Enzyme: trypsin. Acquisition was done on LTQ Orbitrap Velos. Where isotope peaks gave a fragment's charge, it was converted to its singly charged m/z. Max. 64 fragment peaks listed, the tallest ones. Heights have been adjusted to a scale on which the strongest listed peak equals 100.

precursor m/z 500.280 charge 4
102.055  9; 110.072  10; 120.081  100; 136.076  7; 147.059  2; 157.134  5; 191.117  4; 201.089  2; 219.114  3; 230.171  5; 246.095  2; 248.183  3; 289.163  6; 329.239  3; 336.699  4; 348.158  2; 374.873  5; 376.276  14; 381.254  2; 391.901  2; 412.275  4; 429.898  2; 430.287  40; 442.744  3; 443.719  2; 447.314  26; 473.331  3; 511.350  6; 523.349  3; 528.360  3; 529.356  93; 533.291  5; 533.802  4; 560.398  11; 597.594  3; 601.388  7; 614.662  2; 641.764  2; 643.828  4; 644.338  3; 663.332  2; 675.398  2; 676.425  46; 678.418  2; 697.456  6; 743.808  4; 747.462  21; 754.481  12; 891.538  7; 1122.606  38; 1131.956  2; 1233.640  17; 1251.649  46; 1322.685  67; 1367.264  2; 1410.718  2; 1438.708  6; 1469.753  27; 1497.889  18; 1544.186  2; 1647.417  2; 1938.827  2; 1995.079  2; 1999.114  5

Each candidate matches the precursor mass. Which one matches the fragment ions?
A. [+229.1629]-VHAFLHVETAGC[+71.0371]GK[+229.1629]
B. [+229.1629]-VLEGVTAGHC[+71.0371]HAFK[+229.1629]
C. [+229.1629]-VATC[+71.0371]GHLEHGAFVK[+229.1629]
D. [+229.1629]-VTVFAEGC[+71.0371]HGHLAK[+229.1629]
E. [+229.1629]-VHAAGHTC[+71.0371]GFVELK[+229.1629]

Option D. b and y ions with a match: 2 for A, 3 for B, 2 for C, 18 for D and 2 for E.

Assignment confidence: near certain, 99%
Peak annotations: 376.276 y1; 447.314 y2; 560.398 y3; 697.456 y4; 754.481 y5; 891.538 y6; 533.291 y7 2+; 1122.606 y8; 374.873 y8 3+; 1251.649 y9; 1322.685 y10; 1469.753 y11; 329.239 b1; 430.287 b2; 529.356 b3; 676.425 b4; 747.462 b5; 1438.708 b11; 1233.640 y9-H2O; 412.275 b2-H2O; 511.350 b3-H2O; 1410.718 a11; 191.117 FA-CO internal; 201.089 AE internal; 219.114 FA internal; 348.158 FAE internal; 102.055 imm E; 110.072 imm H; 120.081 imm F; 230.171 tag ion